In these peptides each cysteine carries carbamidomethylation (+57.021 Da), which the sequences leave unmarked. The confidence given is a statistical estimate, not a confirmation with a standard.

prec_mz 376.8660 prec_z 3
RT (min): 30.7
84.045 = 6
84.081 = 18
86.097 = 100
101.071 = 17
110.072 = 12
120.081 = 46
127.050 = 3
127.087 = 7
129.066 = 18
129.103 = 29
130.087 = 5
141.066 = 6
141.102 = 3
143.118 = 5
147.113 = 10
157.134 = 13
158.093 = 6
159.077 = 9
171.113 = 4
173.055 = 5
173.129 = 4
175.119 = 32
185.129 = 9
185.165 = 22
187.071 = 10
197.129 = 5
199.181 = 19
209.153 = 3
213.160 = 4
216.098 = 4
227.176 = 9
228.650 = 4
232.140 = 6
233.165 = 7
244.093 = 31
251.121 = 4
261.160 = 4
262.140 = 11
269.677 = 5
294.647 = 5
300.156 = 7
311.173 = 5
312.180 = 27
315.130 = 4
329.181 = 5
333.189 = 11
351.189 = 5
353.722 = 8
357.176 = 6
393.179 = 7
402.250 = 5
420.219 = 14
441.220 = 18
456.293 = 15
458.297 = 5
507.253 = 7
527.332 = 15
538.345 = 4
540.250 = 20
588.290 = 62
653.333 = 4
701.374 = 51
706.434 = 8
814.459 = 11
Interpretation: AGDALLFEHR [99%]
Modifications: none; Chemical formula: C50H77N15O15; Calculated mass: 1127.5724 Da; Error: +3.4 ppm; Backbone bonds with an ion: 8 of 9; From protein: Prolyl 4-hydroxylase alpha subunit Fe(2+) 2OG dioxygenase domain-containing protein (BW685_12780, A0A1R1JCR2); Protein positions: 72-81; Measured neutral mass: 1127.576 Da; Residues whose order the peaks leave open: A1-G2
Ions assigned:
86.097 → imm. L/I
588.290 → y4
701.374 → y5
120.081 → imm. F
175.119 → y1
244.093 → b3
312.180 → y2
199.181 → int. LL-CO
441.220 → y3
129.066 → b2
101.071 → a2
157.134 → int. AL-CO
110.072 → imm. H
814.459 → y6
187.071 → int. DA
227.176 → int. LL
185.129 → int. AL
159.077 → int. DA-CO
233.165 → int. LF-CO
300.156 → int. DAL
357.176 → int. GDAL
84.045 → imm. E-H2O
158.093 → y1-NH3
351.189 → y5(2+)
173.055 → int. GD
294.647 → y4(2+)
261.160 → int. LF
315.130 → b4
216.098 → a3

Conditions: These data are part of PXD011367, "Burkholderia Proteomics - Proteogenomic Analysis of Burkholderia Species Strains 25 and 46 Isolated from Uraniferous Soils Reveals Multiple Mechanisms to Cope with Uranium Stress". The sample was taken from Burkholderia sp. H5.7(2011). Conditions of this sample: strain: SRS-46; genome: SAMN08567954; material: cells; treatment: untreated (no uranium); dose: 0 µM uranium; time: 1 day; medium: 4 M medium with 0.04% yeast extract. Enzymatic digestion was performed using trypsin. The mass spectrometer used for acquisition was Q Exactive.